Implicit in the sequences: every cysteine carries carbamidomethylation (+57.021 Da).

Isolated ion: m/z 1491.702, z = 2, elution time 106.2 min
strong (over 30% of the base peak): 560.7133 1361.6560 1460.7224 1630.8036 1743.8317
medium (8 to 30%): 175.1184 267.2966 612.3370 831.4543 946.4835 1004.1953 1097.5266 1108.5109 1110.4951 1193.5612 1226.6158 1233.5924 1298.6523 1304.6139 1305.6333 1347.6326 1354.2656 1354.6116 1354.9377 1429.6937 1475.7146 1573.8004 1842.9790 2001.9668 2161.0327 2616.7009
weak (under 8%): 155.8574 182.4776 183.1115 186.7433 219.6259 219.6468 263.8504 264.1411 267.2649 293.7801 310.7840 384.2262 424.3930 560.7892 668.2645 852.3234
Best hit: NTSSETTMEEELGLVGATADDTEAELIR
Probability: 0.90
Share of listed intensity explained: 31%
Bond coverage: 11 of 27
From protein: Condensin complex subunit 1 (NCAPD2, Q15021)
Location: 970-997
Organism: Homo sapiens
Fragment ions: y1+ 175.1184, y7+ 831.4543, b8+ 852.3234, y8+ 946.4835, y11+ 1233.5924, y12+ 1304.6139, y13+ 1361.6560, y14+ 1460.7224, y15+ 1573.8004, y16+ 1630.8036, y19+ 2001.9668

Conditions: Sample organism: Homo sapiens. Conditions of this sample: strain: NB4; material: cells; medium: RPMI-1640; method: label-free nanoLC-MS/MS, Q Exactive, Top10 HCD. Proteins were cut into peptides with trypsin. MS/MS fragmentation: HCD.